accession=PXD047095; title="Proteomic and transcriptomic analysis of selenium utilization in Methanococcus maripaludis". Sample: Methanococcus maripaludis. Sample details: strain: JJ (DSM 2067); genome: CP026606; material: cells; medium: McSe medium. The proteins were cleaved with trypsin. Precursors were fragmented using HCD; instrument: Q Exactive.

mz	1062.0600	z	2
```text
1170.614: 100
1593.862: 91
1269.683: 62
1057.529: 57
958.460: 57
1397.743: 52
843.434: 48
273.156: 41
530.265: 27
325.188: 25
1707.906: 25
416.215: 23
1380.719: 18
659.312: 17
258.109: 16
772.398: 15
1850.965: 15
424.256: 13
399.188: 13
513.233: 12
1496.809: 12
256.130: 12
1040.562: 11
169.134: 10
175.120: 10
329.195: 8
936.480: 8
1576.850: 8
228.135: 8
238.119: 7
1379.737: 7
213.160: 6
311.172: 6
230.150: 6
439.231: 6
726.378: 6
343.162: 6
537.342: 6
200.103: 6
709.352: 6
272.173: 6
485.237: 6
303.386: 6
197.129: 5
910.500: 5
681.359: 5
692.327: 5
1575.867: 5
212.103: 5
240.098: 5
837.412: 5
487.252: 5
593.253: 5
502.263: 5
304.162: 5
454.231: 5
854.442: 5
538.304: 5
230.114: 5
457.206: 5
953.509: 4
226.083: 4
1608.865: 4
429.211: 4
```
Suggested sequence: [Carbamidomethyl]-TKENPVQVLVDALENSGPR
ID confidence: 0.50
Other candidates: TKE[Carbamidomethyl]NPVQVLVDALENSGPR, 0.20
The doubt is over which residue is modified.
Fragment assignments (best match):
m/z 175.120: y1
m/z 272.173: y2
m/z 329.195: y3
m/z 659.312: y6
m/z 772.398: y7
m/z 843.434: y8
m/z 958.460: y9
m/z 1057.529: y10
m/z 1170.614: y11
m/z 1269.683: y12
m/z 1397.743: y13
m/z 1496.809: y14
m/z 416.215: b3
m/z 726.378: b6
m/z 854.442: b7
m/z 953.509: b8
m/z 1593.862: b14
m/z 1707.906: b15
m/z 1379.737: y13-H2O
m/z 1380.719: y13-NH3
m/z 399.188: b3-NH3
m/z 513.233: b4-NH3
m/z 709.352: b6-NH3
m/z 837.412: b7-NH3
m/z 936.480: b8-NH3
m/z 169.134: PV-CO internal
m/z 197.129: PV internal
m/z 212.103: NP internal
m/z 213.160: VL internal
m/z 228.135: VQ internal
m/z 311.172: NPV internal
m/z 325.188: PVQ internal
m/z 424.256: PVQV internal
m/z 439.231: NPVQ internal
m/z 537.342: PVQVL internal